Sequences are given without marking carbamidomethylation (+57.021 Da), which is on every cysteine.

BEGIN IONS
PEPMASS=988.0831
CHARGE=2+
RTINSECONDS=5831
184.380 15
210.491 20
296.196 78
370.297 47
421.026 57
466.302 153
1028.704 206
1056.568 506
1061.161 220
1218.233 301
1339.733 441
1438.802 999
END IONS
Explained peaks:
y10+: 1056.568
y13+ +AVL: 1339.733
y14+ +V: 1438.802
int PVV: 296.196
int PVVVA: 466.302
Candidate sequences:
* VAAPVVVAVLPLSEAVDVAR: 0.60
* another sequence or form: 0.40

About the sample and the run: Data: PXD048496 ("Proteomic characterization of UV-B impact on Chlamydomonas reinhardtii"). Derived from Chlamydomonas reinhardtii. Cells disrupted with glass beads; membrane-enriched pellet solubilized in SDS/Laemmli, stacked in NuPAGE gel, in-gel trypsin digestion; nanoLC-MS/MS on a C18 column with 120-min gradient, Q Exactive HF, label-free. Protease for the digest: trypsin. MS/MS acquired on Q Exactive HF.